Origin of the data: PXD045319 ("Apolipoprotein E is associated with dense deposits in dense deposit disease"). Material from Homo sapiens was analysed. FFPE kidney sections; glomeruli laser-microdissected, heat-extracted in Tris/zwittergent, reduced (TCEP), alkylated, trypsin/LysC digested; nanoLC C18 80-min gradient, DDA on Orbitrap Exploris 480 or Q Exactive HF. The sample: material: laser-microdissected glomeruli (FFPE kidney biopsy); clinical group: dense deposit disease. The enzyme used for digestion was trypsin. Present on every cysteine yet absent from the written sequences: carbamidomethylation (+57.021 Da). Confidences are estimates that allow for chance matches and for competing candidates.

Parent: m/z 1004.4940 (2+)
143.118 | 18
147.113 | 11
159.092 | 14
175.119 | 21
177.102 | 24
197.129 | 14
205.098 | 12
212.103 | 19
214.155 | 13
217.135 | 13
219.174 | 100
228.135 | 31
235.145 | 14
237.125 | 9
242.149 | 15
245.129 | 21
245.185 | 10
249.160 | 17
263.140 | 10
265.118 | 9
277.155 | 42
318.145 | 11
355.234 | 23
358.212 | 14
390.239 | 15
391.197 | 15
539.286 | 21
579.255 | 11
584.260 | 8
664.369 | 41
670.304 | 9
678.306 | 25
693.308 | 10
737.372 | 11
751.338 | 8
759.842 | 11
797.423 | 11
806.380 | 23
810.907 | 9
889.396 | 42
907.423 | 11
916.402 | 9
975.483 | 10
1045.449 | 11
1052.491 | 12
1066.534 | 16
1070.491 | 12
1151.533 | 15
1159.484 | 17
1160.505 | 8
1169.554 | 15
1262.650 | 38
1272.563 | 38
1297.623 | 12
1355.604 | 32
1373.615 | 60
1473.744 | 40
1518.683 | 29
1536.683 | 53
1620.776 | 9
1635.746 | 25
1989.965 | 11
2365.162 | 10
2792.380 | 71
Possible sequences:
- GFFDPNTHENLTYVQLL | near certain
Formula: C93H134N22O28 | Share of listed intensity explained: 31% | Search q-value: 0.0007 | Protein's organism: Homo sapiens | Termini: one end was not made by the enzyme | Order not fixed by the main ion series: G1-F2, F3-H8
Interpreted peaks: b(12) 1373.615, b(13) 1536.683, b(11) 1272.563, b(12)-H2O 1355.604, b(13)-H2O 1518.683, b(14) 1635.746, b(12)-H2O(2+) 678.306, a(2) 177.102, y(3)-H2O 355.234, b(10) 1159.484, int. YVQ 391.197, b(2) 205.098, b(13)-H2O(2+) 759.842, b(9) 1045.449, int. PNTHE 579.255, y(2) 245.185, b(8) 916.402